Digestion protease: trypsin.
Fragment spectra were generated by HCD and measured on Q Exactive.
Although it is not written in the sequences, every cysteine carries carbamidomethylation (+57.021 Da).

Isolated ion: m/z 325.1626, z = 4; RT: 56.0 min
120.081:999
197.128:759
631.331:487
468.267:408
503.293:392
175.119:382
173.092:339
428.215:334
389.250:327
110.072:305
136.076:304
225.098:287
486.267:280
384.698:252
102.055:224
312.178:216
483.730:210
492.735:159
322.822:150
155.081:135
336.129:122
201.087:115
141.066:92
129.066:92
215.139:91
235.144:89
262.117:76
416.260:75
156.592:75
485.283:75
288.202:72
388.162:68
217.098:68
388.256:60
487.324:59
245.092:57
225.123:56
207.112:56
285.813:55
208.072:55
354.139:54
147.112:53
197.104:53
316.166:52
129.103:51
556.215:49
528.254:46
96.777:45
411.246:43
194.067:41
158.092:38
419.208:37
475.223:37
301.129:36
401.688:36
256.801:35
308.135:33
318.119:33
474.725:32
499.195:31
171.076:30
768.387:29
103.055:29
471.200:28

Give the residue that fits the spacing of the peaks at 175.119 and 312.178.
Subtraction gives 137.059, which matches the residue mass of histidine (H) (137.059).

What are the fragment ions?
175.12 [y1 +R], 312.18 [y2 +H], 156.59 [y2++], 411.25 [y3 +V], 468.27 [y4 +G], 631.33 [y5 +Y], 316.17 [y5++], 768.39 [y6 +H], 384.70 [y6++], 256.80 [y6+++], 428.22 [y7++ +S], 285.81 [y7+++], 492.74 [y8++ +E], 528.25 [y9++ +A], 158.09 [y1-NH3], 419.21 [y7-H2O++], 483.73 [y8-H2O++], 225.12 [b2-H2O], 102.06 [a1], 215.14 [a2], 173.09 [internal AE-CO], 197.10 [internal SH-CO], 201.09 [internal AE], 225.10 [internal SH], 301.13 [internal HY], 336.13 [internal ESH-H2O], 354.14 [internal ESH], 388.16 [internal SHY], 110.07 [immonium H], 136.08 [immonium Y]

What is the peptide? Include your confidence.
ELAESHYGVHR, probability 99%

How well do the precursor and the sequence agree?
theoretical_mz=325.1626; error=+0.2 ppm.

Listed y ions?
y1, y2, y3, y4, y5, y6, y7, y8 and y9.

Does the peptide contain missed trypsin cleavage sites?
Count: 0.

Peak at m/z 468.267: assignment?
The identity of the m/z 468.267 peak is y4: the last 4 residues (GVHR), charge 1+.